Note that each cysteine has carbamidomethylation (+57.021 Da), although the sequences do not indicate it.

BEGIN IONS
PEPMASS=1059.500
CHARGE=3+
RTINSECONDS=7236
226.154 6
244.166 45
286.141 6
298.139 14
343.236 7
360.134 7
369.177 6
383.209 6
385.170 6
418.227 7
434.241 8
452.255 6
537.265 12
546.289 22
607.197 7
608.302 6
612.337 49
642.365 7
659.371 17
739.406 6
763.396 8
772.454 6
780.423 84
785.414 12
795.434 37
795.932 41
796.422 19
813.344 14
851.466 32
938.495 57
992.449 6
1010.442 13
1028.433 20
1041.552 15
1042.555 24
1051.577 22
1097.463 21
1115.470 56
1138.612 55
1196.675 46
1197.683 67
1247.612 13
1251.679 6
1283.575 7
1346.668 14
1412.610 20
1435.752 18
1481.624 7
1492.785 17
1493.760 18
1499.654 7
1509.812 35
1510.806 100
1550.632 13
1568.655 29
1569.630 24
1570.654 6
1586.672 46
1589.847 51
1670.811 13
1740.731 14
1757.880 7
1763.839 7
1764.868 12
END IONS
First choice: PQHTFSDSQSPAESSPGPSLSLSAPAPGDVPK picked at isotope +1 0.90
PTMs: none; Share of listed intensity explained: 61%; Cleavages seen: 18 of 31; Source protein: Beta/gamma crystallin domain-containing protein 1 (CRYBG1, Q9Y4K1); Protein's organism: Homo sapiens; Observed mass: 3175.478 Da (M+1 peak)
Assigned peaks: y(2)-18 at 226.154, y(2) at 244.166, int. PAE at 298.139, y(3) at 343.236, int. PGDV at 369.177, int. SPAE at 385.170, int. PAPGDV at 537.265, y(6) at 612.337, y(8)-17 at 763.396, y(8) at 780.423, y(17)(2+) at 795.434, y(17)(2+) 13C at 795.932, b(7) at 813.344, y(9) at 851.466, y(10) at 938.495, b(9)-18 at 1010.442, b(9) at 1028.433, y(11) at 1051.577, b(10)-18 at 1097.463, b(10) at 1115.470, y(12) at 1138.612, y(13) at 1251.679, b(12) at 1283.575, b(13) at 1412.610, y(15) at 1435.752, b(14)-18 at 1481.624, y(16) at 1492.785, b(14) at 1499.654, b(15)-18 at 1568.655, b(15)-17 at 1569.630, b(15) at 1586.672, y(17) at 1589.847, b(17) at 1740.731
Apparently also in the isolation window: ACQSCPSEPNTAALQAALAR [z=2] - b(3) at 360.134, b(5) at 607.197, y(12) at 1196.675, y(15) at 1509.812

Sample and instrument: Taxon: Homo sapiens. The proteins underwent trypsin digestion. These are HCD spectra.